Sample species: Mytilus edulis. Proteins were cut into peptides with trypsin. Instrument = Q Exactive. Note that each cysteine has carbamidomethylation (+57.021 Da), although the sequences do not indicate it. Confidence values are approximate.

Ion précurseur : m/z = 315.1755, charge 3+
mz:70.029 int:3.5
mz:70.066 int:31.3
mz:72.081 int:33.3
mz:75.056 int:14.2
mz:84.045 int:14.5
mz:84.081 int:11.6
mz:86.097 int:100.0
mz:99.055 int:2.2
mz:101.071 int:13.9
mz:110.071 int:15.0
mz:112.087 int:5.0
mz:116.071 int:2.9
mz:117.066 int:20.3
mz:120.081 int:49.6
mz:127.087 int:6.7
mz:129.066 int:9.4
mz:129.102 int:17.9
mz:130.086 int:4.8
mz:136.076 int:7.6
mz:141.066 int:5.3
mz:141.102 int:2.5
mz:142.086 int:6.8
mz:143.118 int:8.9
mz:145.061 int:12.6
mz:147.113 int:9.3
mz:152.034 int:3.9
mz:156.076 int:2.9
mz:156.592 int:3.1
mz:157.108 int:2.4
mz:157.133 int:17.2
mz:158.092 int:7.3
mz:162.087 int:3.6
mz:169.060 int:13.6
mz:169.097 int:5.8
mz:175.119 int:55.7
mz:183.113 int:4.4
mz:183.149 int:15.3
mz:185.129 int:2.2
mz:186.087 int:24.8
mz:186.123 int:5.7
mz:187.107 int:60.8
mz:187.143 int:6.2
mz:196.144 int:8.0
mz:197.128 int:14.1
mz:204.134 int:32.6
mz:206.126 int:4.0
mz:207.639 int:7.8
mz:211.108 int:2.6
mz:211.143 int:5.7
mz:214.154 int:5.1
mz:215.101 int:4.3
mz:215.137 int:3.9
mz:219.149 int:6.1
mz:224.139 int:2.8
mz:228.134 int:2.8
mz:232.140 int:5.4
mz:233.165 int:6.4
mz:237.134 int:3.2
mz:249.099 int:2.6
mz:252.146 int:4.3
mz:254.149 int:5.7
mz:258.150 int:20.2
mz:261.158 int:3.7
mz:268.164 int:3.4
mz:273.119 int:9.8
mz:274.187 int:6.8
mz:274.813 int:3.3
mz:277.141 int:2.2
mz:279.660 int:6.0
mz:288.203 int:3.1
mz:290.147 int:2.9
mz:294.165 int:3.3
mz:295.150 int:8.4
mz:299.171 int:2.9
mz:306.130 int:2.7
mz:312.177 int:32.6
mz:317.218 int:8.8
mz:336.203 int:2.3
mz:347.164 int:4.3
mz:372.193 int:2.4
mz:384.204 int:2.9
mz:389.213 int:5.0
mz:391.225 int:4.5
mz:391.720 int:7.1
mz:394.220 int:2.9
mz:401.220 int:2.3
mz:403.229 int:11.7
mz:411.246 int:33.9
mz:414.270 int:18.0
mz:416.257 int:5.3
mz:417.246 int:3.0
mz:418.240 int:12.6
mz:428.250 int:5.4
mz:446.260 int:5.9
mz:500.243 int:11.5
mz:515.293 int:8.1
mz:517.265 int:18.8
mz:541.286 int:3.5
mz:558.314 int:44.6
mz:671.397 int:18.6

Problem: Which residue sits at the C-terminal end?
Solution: Residue: arginine (R).

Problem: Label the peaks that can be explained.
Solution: {"72.08": "imm V", "84.05": "imm Q-NH3", "86.10": "imm L/I", "101.07": "imm Q", "110.07": "imm H", "112.09": "imm R-NH3", "117.07": "a2", "120.08": "imm F", "145.06": "b2", "156.59": "y2^2", "157.11": "y1-H2O", "158.09": "y1-NH3", "175.12": "y1", "186.09": "internal GQ", "206.13": "y3^2", "233.17": "internal LF-CO", "237.13": "internal VH", "261.16": "internal LF", "273.12": "b3", "279.66": "y4^2", "294.17": "y2-H2O", "295.15": "y2-NH3", "299.17": "internal GQL", "312.18": "y2", "336.20": "y5^2", "384.20": "internal FVH", "391.72": "y6-NH3^2", "394.22": "y3-NH3", "411.25": "y3", "541.29": "y4-NH3", "558.31": "y4", "671.40": "y5"}

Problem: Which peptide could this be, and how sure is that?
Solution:
1) SGQLFVHR, 0.99